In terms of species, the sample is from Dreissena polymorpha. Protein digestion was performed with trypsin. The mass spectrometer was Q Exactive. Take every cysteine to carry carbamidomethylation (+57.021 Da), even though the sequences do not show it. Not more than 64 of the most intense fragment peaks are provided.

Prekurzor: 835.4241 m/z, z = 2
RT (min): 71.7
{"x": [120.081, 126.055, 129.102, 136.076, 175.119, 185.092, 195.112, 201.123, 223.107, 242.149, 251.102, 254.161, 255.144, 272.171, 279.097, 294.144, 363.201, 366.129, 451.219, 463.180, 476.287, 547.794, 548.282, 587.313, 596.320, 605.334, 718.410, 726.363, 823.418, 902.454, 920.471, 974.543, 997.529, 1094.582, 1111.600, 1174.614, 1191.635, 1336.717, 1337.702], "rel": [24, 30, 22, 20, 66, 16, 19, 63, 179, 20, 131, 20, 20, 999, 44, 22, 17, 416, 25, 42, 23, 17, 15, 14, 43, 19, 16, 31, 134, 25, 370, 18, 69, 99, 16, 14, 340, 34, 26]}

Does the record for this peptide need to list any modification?
No, none to report.

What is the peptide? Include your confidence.
SYDIPPPALELSDPR
Reliability: very strong, 99%

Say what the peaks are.
136.076 immonium Y | 175.119 y1 | 195.112 int PP | 201.123 int LS | 223.107 a2 | 251.102 b2 | 254.161 y2-H2O | 255.144 y2-NH3 | 272.171 y2 | 279.097 int YD | 363.201 int PPPA | 366.129 b3 | 476.287 int PPPAL | 547.794 y10 2+ | 587.313 y5 | 596.320 y11 2+ | 997.529 y9 | 1094.582 y10 | 1174.614 y11-NH3 | 1191.635 y11